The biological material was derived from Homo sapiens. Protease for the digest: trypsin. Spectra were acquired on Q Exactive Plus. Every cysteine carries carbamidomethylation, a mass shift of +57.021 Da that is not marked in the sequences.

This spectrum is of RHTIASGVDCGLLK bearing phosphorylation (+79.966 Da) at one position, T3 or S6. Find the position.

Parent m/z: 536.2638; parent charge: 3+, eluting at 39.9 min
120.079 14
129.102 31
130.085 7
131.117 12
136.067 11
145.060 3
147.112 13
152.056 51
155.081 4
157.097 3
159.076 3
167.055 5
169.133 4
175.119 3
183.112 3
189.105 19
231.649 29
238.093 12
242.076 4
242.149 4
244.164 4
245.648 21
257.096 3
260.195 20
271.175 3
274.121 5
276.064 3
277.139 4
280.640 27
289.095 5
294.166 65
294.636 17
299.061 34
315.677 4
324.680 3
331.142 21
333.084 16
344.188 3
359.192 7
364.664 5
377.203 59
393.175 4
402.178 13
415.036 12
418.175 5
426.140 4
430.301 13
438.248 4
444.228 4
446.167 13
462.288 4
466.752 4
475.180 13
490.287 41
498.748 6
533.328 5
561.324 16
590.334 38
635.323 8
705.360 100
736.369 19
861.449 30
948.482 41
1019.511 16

The modification must be on T3, not on S6, to fit b4^2+ at 294.636, y9 at 948.482 and y10 at 1019.511. The modification lies on T3, hence RHT(+79.97)IASGVDCGLLK.

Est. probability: 99%
Peak assignments: 129.102 y1-18, 130.085 y1-17, 145.060 internal SG, 147.112 y1, 157.097 internal GV, 159.076 internal AS, 189.105 b3-98^2+, 238.093 b3^2+, 245.648 b4-98^2+, 260.195 y2, 276.064 internal DC, 277.139 b2-17, 294.166 b2, 294.636 b4^2+, 324.680 b6-98^2+, 331.142 internal CGL, 333.084 internal DCG, 364.664 b6-18^2+, 377.203 b3-98, 393.175 b7-18^2+, 402.178 b7^2+, 430.301 y4, 444.228 internal CGLL, 446.167 internal DCGL, 475.180 b3, 490.287 b4-98, 561.324 b5-98, 590.334 y5, 705.360 y6, 861.449 y8, 948.482 y9, 1019.511 y10